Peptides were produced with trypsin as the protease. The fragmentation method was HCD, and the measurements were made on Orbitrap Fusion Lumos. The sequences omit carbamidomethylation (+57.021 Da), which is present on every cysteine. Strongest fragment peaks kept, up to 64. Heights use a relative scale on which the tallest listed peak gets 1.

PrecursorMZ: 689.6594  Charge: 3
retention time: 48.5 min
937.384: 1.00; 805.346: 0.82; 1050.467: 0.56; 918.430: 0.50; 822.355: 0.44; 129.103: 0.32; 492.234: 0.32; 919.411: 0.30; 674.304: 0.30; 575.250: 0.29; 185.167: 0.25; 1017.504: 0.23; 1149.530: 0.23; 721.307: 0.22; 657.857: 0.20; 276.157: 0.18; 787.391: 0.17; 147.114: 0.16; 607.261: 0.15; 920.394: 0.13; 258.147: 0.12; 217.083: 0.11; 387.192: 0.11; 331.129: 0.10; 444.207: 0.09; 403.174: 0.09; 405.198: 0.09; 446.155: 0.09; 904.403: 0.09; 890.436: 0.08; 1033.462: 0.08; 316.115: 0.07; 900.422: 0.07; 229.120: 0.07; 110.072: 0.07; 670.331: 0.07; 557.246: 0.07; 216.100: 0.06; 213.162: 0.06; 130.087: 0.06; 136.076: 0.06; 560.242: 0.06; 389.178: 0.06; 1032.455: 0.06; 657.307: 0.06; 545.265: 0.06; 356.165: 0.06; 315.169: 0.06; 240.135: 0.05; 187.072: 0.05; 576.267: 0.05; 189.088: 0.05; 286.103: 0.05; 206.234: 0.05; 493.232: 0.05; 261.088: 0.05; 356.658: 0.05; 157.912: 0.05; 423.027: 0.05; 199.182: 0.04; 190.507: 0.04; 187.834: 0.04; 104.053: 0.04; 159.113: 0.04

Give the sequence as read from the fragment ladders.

Precursor neutral mass is 2065.956 Da (m/z 689.6594, charge state 3+).

y ladder, read from the C-terminal end, beginning with water plus a proton (19.018):
y1 147.114: +128.096 = K
y2 276.157: +129.043 = E
y3 405.198: +129.041 = E
y4 492.234: +87.036 = S
y5 607.261: +115.027 = D
y6 721.307: +114.046 = N
y7 822.355: +101.048 = T
y8 937.384: +115.029 = D
y9 1050.467: +113.083 = L/I
y10 1149.530: +99.063 = V
Interval from the last y ion to the full peptide (MH+): 917.43 = a gap of unknown composition

b-ion ladder, read starting at the N-terminus, from a single proton (1.007):
b? 545.265: +544.258 = a gap of unknown composition
b? 674.304: +129.039 = E
b? 805.346: +131.042 = M
b? 918.430: +113.084 = L/I
b? 1017.504: +99.074 = V

These singly charged ions give only part of the sequence: <544.258>EMLVLDTNDSEEK. L is written for L/I.

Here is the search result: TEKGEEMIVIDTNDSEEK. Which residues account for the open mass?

Gap 544.258 -> TEKGE (544.249)
Its calculated mass is 2065.936 Da, and the precursor gives 2065.956.

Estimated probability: 0.99
Peak assignments: 937.38 = y8 | 805.35 = b7 | 1050.47 = y9 | 918.43 = b8 | 822.36 = y7 | 129.10 = y1-H2O | 492.23 = y4 | 674.30 = b6 | 185.17 = int. IV-CO | 1017.50 = b9 | 1149.53 = y10 | 721.31 = y6 | 276.16 = y2 | 147.11 = y1 | 607.26 = y5 | 258.15 = y2-H2O | 217.08 = int. DT | 387.19 = y3-H2O | 331.13 = int. DTN | 403.17 = b7++ | 405.20 = y3 | 446.16 = int. DTND | 890.44 = a8 | 1033.46 = y9-H2O M+1 | 316.12 = int. GEE | 900.42 = b8-H2O | 229.12 = int. ID | 216.10 = int. TN | 213.16 = int. IV | 130.09 = y1-NH3 | 1032.46 = y9-H2O | 545.27 = b5 | 315.17 = int. EKG | 187.07 = int. GE | 189.09 = int. DT-CO | 104.05 = imm. M